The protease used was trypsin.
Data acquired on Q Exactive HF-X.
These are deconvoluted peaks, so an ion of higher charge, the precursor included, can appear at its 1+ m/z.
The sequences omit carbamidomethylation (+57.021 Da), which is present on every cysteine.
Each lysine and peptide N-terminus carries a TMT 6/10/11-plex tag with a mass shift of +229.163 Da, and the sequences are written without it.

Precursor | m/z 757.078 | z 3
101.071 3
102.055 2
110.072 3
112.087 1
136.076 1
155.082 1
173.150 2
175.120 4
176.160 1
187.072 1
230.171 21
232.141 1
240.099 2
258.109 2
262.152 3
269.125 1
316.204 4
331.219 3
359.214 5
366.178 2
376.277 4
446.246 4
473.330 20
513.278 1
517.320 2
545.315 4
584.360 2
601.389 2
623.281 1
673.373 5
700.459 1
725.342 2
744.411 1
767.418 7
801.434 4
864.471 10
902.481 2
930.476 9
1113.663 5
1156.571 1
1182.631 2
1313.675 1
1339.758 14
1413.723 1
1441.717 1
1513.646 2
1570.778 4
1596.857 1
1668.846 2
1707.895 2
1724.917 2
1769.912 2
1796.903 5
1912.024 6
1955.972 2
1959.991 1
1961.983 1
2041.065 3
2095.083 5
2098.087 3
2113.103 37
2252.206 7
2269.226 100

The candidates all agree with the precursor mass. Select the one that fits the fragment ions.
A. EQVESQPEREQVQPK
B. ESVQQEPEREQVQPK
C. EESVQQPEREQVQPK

ESVQQEPEREQVQPK, labeled B.

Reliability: 0.99
Interpreted peaks: 101.071: imm Q | 102.055: imm E | 112.087: imm R-17 | 230.171: cleaved tag | 331.219: a1 | 359.214: b1 | 376.277: y1 | 446.246: b2 | 473.330: y2 | 513.278: internal REQV | 517.320: a3 | 545.315: b3 | 584.360: y3-17 | 601.389: y3 | 673.373: b4 | 700.459: y4 | 801.434: b5 | 902.481: a6 | 930.476: b6 | 1113.663: y7 | 1156.571: b8 | 1339.758: y9 | 1413.723: a10 | 1441.717: b10 | 1596.857: y11 | 1668.846: b12 | 1707.895: y12-17 | 1724.917: y12 | 1796.903: b13 | 2269.226: precursor